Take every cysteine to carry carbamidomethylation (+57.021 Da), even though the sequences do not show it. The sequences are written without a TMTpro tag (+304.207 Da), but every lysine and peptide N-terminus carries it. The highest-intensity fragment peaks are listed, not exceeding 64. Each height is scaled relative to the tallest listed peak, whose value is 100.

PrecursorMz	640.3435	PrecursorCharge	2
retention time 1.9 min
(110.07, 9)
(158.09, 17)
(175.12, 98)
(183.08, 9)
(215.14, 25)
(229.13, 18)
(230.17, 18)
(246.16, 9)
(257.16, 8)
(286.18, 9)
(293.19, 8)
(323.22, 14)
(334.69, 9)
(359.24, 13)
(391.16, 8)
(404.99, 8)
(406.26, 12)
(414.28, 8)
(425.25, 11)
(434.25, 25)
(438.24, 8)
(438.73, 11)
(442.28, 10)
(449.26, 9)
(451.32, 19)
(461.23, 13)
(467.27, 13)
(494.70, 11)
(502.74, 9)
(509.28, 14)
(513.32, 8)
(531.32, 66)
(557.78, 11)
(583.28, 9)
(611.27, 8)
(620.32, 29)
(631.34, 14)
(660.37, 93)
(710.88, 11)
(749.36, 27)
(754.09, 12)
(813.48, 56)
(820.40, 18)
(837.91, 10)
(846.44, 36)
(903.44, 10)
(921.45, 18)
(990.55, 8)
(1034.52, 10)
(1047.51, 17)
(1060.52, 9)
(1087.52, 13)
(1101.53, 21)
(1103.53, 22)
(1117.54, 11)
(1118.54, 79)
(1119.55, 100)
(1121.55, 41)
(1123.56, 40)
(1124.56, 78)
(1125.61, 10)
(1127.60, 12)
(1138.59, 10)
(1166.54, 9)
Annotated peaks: 175.12: y1 +R | 246.16: y2 +A | 359.24: y3 +L | 531.32: y5 +AT | 660.37: y6 +E | 846.44: y8 +AD | 434.25: b1 +E | 620.32: b3 +AD | 749.36: b4 +E | 820.40: b5 +A | 921.45: b6 +T | 1034.52: b7 +L | 158.09: y1-NH3 | 229.13: y2-NH3 | 442.28: y4-H2O | 513.32: y5-H2O | 257.16: y5-H2O++ | 903.44: b6-H2O | 406.26: a1 | 631.34: parent-H2O++ | 286.18: ATL internal
Candidates:
1) EADEATLAR: 99%
Precursor error: -1.2 ppm; Cleavages seen: 7 of 8; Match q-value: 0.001; Protein match: Glial fibrillary acidic protein (GFAP, P14136); Organism: Homo sapiens

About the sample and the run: Sample organism: Homo sapiens. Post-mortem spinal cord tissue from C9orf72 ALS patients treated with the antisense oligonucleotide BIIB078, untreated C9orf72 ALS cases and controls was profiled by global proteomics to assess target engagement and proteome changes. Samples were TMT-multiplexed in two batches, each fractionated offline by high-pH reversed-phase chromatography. Sample details: run type: fraction series; material: spinal cord tissue; extract: high-pH reversed-phase peptide fraction; fraction: 25. Protease for the digest: trypsin. Spectra were acquired by HCD fragmentation; the instrument was Orbitrap Astral.